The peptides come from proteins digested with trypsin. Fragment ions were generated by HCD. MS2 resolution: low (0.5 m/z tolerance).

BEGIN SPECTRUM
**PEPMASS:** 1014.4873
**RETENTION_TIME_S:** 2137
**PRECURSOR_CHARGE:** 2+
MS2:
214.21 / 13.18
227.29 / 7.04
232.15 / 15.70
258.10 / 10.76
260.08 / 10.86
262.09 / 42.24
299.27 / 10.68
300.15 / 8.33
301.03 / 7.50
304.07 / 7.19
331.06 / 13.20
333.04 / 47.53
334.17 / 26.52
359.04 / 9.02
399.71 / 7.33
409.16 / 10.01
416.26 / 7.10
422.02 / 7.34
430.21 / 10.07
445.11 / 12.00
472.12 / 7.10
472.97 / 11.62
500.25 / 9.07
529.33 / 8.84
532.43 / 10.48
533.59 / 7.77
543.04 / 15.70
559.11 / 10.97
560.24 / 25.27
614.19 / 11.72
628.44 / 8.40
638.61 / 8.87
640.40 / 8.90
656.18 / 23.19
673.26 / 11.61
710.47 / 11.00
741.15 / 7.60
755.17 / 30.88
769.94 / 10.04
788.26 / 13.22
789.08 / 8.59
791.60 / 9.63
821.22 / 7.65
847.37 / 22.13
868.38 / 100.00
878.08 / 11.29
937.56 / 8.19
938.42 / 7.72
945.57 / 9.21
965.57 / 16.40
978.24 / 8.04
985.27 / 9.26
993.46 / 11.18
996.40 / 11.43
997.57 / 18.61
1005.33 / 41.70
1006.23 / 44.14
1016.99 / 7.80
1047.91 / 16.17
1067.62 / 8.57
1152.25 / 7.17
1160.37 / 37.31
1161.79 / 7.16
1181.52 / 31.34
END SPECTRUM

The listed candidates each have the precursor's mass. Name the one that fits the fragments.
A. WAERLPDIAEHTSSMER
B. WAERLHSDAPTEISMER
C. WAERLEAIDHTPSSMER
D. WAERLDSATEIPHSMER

Candidate A, WAERLPDIAEHTSSMER. Matched b and y ion counts: 12 for A, 6 for B, 7 for C and 5 for D.

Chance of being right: 99%
Marked peaks: b2+ 258.10; y2+ 304.07; a3+ 359.04; b4+ 543.04; b5+ 656.18; y6+ or b12++ 710.47; y14++ 821.22; y7+ 847.37; b7+ 868.38; precursor-H2O++ 1005.33; precursor-NH3++ 1006.23; y10+ 1160.37; b10+ 1181.52